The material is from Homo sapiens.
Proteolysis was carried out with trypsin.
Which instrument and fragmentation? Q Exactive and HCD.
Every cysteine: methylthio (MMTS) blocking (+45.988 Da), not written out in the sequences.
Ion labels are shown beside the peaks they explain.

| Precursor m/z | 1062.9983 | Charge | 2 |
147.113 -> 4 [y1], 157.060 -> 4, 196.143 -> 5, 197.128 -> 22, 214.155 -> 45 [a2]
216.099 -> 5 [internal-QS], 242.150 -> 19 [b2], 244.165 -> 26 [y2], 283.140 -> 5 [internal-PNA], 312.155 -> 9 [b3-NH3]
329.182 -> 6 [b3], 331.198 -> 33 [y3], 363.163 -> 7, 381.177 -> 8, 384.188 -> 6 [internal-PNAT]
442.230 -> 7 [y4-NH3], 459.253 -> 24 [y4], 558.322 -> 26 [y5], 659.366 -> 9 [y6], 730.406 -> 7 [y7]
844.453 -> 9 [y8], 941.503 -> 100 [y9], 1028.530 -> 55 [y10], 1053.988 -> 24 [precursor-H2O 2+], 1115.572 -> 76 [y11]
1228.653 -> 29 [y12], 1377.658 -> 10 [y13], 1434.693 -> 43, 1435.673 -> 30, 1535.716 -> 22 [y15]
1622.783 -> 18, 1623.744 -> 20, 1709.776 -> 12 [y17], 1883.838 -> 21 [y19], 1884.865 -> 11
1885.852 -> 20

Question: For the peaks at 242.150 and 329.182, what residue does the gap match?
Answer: The residue matching the gap of 87.032 is serine (S), residue mass 87.032.

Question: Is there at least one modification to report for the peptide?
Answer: No modification to report.

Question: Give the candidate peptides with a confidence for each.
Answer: QISSSSTGCLSSPNATVQSPK
How sure: very high

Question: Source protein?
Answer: Influenza virus NS1A-binding protein (IVNS1ABP, Q9Y6Y0), residues 266 to 286.

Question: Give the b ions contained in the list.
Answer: b2 and b3.

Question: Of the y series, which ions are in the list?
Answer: y1, y2, y3, y4, y5, y6, y7, y8, y9, y10, y11, y12, y13, y15, y17 and y19.

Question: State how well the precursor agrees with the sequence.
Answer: We calculate m/z 1062.9986, so the error is -0.3 ppm.